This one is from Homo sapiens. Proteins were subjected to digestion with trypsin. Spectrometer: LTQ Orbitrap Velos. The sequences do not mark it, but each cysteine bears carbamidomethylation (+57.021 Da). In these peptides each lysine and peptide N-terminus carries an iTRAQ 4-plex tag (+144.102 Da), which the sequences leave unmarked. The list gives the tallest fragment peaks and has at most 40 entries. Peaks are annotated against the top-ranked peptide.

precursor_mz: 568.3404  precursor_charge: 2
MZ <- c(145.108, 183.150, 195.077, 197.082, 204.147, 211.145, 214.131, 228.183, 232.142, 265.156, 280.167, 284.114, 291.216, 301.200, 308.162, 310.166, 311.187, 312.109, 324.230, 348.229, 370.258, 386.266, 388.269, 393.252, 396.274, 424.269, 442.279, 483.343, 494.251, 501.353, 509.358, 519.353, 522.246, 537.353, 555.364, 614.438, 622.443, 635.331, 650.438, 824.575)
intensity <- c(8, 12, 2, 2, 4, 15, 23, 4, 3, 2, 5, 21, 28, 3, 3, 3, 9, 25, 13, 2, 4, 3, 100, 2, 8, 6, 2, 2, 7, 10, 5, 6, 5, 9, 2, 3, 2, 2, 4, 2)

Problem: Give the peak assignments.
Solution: 145.108 [tag ion], 183.150 [int. PI-CO], 211.145 [int. PI], 284.114 [a1], 291.216 [y1], 311.187 [b2-H3PO4], 312.109 [b1], 324.230 [int. PIL], 370.258 [y2-H2O], 388.269 [y2], 424.269 [b3-H3PO4], 483.343 [y3-H2O], 494.251 [a3], 501.353 [y3], 519.353 [precursor-H3PO4++], 522.246 [b3], 537.353 [b4-H3PO4], 614.438 [y4], 635.331 [b4], 650.438 [b5-H3PO4], 824.575 [y6]

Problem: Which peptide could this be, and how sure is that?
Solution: {"S[+79.9663]PILLPK": "99%"}